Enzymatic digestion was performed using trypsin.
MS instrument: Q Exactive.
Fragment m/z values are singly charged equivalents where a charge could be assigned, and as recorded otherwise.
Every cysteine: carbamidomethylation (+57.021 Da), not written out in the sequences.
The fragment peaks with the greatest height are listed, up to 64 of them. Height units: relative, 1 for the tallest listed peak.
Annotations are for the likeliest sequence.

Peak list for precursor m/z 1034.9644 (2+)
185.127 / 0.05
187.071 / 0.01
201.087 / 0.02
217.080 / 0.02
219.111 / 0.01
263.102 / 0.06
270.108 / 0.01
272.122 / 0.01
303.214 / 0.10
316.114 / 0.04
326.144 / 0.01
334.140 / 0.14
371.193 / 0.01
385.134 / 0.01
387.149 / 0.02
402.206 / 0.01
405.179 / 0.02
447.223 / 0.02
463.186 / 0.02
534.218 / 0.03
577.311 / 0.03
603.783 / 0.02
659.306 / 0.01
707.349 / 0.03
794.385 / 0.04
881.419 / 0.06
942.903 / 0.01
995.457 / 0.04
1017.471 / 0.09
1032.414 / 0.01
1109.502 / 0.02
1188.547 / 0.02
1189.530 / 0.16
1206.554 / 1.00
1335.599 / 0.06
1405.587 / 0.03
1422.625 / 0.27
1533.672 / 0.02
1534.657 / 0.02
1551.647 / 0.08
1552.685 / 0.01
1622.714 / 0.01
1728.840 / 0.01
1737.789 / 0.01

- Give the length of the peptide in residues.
  It contains 19 residues.

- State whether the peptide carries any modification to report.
  No, there is none to report.

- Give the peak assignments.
  b2	185.127
internal DA	187.071
internal AE	201.087
internal ES	217.080
internal AF	219.111
internal FD	263.102
y2	303.214
internal DAE	316.114
internal PNN	326.144
internal AFD	334.140
internal AFDA	405.179
b4	447.223
y11²⁺	603.783
y6	707.349
y7	794.385
y8	881.419
y17²⁺	942.903
y9	995.457
y10	1109.502
y11-H2O	1188.547
y11-NH3	1189.530
y11	1206.554
y12	1335.599
y13-NH3	1405.587
y13	1422.625
y14-H2O	1533.672
y14-NH3	1534.657
y14	1551.647
y15	1622.714

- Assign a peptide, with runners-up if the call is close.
  IAFDAESEPNNSSGSMEKR - firm

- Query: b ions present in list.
  b2 and b4.

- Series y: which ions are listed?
  y2, y6, y7, y8, y9, y10, y11, y12, y13, y14, y15 and y17.